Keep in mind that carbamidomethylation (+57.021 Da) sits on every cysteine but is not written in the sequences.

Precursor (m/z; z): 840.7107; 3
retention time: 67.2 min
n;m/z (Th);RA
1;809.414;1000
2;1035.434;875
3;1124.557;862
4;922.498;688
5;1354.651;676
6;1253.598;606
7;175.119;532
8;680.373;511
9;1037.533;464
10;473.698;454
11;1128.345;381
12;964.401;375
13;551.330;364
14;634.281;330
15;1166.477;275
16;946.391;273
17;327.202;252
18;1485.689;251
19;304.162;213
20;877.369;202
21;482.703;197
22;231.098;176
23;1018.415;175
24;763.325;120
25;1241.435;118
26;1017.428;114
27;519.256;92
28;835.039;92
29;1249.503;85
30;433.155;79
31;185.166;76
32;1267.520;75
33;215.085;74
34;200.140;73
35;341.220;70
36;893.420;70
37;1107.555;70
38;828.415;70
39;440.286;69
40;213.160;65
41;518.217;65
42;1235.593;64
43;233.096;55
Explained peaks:
- 175.119: y1
- 215.085: internal MT-H2O
- 231.098: internal TE
- 233.096: internal MT
- 433.155: internal TESD
- 473.698: b9-H2O^2+
- 482.703: b9^2+
- 518.217: b10^2+
- 519.256: b5
- 551.330: y4
- 634.281: b6
- 680.373: y5
- 763.325: b7
- 809.414: y6
- 835.039: precursor-NH3^3+
- 877.369: b8
- 922.498: y7
- 946.391: b9-H2O
- 964.401: b9
- 1017.428: b10-H2O
- 1018.415: b10-NH3
- 1035.434: b10
- 1037.533: y8
- 1124.557: y9
- 1166.477: b11
- 1235.593: y10-H2O
- 1253.598: y10
- 1267.520: b12
- 1354.651: y11
- 1485.689: y12
Hits: {"KGDFADENSAMTESDIEETFKR": "secure"}
Mods: none; Molecular formula: C105H162N28O42S; Mass error: -0.8 ppm; Matched intensity: 86%; Source protein: phosphoenolpyruvate carboxylase (KK1_024667, A0A151SEN4); Location: 124-145; Species: Cajanus cajan; Measured neutral mass: 2519.110 Da; Stretches of unproven order: K1-A5, T19-K21

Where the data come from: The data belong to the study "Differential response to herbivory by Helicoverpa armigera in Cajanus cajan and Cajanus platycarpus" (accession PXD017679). The sample under study is from Cajanus cajan. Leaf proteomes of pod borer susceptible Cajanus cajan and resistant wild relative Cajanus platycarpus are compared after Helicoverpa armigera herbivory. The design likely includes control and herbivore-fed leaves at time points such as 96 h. Experimental condition: material: leaf. Protein digestion was performed with trypsin. Mass spectrometer: Q Exactive HF.